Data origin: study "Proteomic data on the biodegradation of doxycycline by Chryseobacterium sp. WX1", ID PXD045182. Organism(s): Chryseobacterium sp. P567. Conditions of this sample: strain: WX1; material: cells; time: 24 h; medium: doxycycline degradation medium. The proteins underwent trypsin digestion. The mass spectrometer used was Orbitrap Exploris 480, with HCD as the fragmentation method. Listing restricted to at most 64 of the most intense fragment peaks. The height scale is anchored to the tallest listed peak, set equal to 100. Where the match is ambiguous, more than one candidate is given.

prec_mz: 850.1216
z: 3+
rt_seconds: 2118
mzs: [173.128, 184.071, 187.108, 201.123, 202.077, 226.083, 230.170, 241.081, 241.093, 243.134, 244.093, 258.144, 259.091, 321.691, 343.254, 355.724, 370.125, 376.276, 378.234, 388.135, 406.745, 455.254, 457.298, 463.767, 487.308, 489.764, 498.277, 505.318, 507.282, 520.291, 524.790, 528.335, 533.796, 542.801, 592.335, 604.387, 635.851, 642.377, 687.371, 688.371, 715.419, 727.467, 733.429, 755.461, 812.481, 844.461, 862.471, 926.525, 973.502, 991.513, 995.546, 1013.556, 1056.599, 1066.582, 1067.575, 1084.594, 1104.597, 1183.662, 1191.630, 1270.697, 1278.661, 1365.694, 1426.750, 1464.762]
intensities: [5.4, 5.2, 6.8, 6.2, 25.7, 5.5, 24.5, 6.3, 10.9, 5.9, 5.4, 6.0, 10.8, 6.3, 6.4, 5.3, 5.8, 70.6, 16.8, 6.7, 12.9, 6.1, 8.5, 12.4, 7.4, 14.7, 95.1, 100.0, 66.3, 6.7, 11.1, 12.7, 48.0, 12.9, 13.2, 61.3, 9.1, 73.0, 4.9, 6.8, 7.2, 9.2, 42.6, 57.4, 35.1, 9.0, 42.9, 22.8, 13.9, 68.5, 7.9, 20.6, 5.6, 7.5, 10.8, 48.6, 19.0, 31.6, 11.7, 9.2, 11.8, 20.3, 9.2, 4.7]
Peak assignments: [(376.276, "y1"), (505.318, "y2"), (604.387, "y3"), (733.429, "y4"), (862.471, "y5"), (991.513, "y6"), (1104.597, "y7"), (1191.630, "y8"), (1278.661, "y9"), (1365.694, "y10"), (1464.762, "y11"), (343.254, "b1"), (457.298, "b2"), (528.335, "b3"), (642.377, "b4"), (755.461, "b5"), (812.481, "b6"), (926.525, "b7"), (1013.556, "b8"), (1084.594, "b9"), (1183.662, "b10"), (1270.697, "b11"), (487.308, "y2-H2O"), (715.419, "y4-H2O"), (973.502, "y6-H2O"), (995.546, "b8-H2O"), (1066.582, "b9-H2O"), (1067.575, "b9-NH3"), (1426.750, "b13-H2O"), (727.467, "a5"), (1056.599, "a9"), (173.128, "internal SI-CO"), (187.108, "internal VS"), (201.123, "internal SI"), (241.081, "internal EE-H2O"), (243.134, "internal IE"), (258.144, "internal SAV"), (259.091, "internal EE"), (370.125, "internal EEE-H2O"), (388.135, "internal EEE"), (230.170, "intact tag")]
Assignment: [TMT6plex]-INANIGNSAVSSSIEEEVEK[TMT6plex] (prob. 99%)
Modified residues: a TMT 6/10/11-plex tag on the N-terminus and a TMT 6/10/11-plex tag on K20; Error: -0.2 ppm; Explained intensity: 70%; Bond coverage: 19 of 19; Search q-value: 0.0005; Measured neutral mass: 2547.343 Da; Order not fixed by the main ion series: none